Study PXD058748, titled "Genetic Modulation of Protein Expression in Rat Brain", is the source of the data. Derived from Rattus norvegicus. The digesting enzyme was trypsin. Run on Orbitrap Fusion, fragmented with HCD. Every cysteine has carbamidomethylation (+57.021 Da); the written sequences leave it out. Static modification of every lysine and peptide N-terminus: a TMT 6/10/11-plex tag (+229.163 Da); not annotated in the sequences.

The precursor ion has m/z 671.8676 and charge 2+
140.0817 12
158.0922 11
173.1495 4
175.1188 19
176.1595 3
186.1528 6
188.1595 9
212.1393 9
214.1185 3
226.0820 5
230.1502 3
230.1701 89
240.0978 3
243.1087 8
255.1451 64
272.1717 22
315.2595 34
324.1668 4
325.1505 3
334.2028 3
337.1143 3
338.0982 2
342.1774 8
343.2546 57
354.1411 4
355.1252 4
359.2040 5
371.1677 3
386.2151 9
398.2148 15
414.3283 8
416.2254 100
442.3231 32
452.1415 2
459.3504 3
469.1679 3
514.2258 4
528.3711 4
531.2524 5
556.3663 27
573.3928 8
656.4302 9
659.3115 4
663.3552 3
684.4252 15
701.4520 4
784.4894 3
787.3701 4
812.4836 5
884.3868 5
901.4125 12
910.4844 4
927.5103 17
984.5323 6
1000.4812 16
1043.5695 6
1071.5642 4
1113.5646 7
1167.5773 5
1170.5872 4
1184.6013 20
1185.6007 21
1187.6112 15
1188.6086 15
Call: LVNQQDGSPR [secure, 99%]
Chemical formula: C53[13C]4H96N17[15N]O19
Mass error: +0.2 ppm
Explained intensity: 77%
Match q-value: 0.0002
Taxon: Rattus norvegicus
Precursor neutral mass: 1341.721 Da
Fragment ions:
140.0817 12 ?
158.0922 11 y1-NH3+
173.1495 4 ?
175.1188 19 y1+
176.1595 3 ?
186.1528 6 ?
188.1595 9 ?
212.1393 9 ?
214.1185 3 int(VN)
226.0820 5 ?
230.1502 3 ?
230.1701 89 whole tag
240.0978 3 ?
243.1087 8 int(NQ)
255.1451 64 y2-NH3+
272.1717 22 y2+
315.2595 34 a1+
324.1668 4 ?
325.1505 3 ?
334.2028 3 ?
337.1143 3 ?
338.0982 2 ?
342.1774 8 y3-NH3+
343.2546 57 b1+
354.1411 4 ?
355.1252 4 ?
359.2040 5 y3+
371.1677 3 int(NQQ)
386.2151 9 ?
398.2148 15 y4-H2O+
414.3283 8 a2+
416.2254 100 y4+
442.3231 32 b2+
452.1415 2 ?
459.3504 3 ?
469.1679 3 ?
514.2258 4 y5-NH3+
528.3711 4 a3+
531.2524 5 y5+
556.3663 27 b3+
573.3928 8 ?
656.4302 9 a4+
659.3115 4 y6+
663.3552 3 parent-NH3++
684.4252 15 b4+
701.4520 4 ?
784.4894 3 a5+
787.3701 4 y7+
812.4836 5 b5+
884.3868 5 y8-NH3+
901.4125 12 y8+
910.4844 4 b6-NH3+
927.5103 17 b6+
984.5323 6 b7+
1000.4812 16 y9+
1043.5695 6 a8+
1071.5642 4 b8+
1113.5646 7 ?
1167.5773 5 ?
1170.5872 4 ?
1184.6013 20 ?
1185.6007 21 ?
1187.6112 15 ?
1188.6086 15 ?